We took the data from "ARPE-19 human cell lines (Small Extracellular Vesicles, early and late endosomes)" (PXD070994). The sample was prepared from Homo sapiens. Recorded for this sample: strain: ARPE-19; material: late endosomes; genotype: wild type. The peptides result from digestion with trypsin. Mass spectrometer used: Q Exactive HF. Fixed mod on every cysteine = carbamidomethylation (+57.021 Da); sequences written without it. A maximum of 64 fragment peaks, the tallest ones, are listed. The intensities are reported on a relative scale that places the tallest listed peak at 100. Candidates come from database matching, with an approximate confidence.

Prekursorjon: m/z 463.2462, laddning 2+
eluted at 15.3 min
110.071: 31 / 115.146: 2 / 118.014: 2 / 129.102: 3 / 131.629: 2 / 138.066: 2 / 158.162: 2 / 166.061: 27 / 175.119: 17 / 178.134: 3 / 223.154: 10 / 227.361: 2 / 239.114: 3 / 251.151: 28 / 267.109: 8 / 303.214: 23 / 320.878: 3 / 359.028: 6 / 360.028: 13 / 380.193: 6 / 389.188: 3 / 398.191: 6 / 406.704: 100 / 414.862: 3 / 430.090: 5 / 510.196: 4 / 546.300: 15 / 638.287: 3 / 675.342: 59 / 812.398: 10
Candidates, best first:
* IHENEKR, probability 99%
PTMs: none; Molecular formula: C38H64N14O13; Calculated mass: 924.4777 Da; Precursor error: +0.1 ppm; Intensity explained: 80%; Species: Homo sapiens; Observed mass: 924.478 Da; Stretches of unproven order: N4-E5
Peaks accounted for:
110.071: 31 "immonium H" / 115.146: 2 "?" / 118.014: 2 "?" / 129.102: 3 "?" / 131.629: 2 "?" / 138.066: 2 "?" / 158.162: 2 "?" / 166.061: 27 "?" / 175.119: 17 "y1" / 178.134: 3 "?" / 223.154: 10 "a2" / 227.361: 2 "?" / 239.114: 3 "int HE-CO" / 251.151: 28 "b2" / 267.109: 8 "int HE" / 303.214: 23 "y2" / 320.878: 3 "?" / 359.028: 6 "?" / 360.028: 13 "?" / 380.193: 6 "b3" / 389.188: 3 "?" / 398.191: 6 "y6-NH3++" / 406.704: 100 "y6++" / 414.862: 3 "?" / 430.090: 5 "?" / 510.196: 4 "int HENE" / 546.300: 15 "y4" / 638.287: 3 "?" / 675.342: 59 "y5" / 812.398: 10 "y6"